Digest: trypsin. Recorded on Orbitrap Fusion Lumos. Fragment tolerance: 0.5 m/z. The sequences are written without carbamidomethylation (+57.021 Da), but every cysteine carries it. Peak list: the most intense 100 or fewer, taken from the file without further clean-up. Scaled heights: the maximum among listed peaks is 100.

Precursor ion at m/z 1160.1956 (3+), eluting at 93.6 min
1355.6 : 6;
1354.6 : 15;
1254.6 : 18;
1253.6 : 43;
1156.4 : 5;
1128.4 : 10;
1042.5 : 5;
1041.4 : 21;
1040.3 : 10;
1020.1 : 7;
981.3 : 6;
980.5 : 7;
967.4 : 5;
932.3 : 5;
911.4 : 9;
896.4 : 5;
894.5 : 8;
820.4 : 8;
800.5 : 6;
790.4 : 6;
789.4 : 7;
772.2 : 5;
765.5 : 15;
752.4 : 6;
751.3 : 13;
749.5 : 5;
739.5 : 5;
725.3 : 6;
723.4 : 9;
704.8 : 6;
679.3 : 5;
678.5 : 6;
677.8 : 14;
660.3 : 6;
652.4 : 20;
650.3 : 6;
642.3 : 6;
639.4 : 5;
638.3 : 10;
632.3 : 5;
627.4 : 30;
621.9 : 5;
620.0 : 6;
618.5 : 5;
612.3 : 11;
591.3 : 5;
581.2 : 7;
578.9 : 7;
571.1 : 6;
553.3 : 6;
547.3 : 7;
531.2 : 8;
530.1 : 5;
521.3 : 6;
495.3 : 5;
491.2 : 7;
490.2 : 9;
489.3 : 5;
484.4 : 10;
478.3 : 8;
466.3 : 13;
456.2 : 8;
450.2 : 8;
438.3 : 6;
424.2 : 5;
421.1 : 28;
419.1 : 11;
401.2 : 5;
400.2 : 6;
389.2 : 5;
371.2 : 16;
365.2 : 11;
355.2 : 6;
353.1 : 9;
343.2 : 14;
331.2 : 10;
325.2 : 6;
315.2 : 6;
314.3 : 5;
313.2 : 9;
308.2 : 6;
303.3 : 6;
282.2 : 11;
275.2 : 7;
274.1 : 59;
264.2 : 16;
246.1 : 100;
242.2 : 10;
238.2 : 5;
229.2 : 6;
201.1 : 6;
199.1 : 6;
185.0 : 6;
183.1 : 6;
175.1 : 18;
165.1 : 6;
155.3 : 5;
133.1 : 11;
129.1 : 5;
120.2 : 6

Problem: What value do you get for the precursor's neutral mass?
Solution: 3477.565 Da = 3 × (m/z − 1.00728).

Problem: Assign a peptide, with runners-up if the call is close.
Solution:
* CIFCGLCEEACPTTAIQLTPDFELGEYKR - secure, 99%

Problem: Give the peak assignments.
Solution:
mz,ion
120.2,immonium F
133.1,a1
175.1,y1
246.1,a2
274.1,b2
303.3,y2
421.1,b3
456.2,b7²⁺
466.3,y3
581.2,b4
627.4,y10²⁺
638.3,b5
639.4,b5+i
652.4,y5
677.8,y11²⁺
723.4,a6
751.3,b6
752.4,b6+i
765.5,y6
894.5,y7
911.4,b7
1040.3,b8 or y18²⁺
1041.4,y8
1042.5,y8+i
1156.4,y9
1253.6,y10
1254.6,y10+i
1354.6,y11
1355.6,y11+i

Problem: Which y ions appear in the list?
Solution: y1, y2, y3, y5, y6, y7, y8, y9, y10 and y11.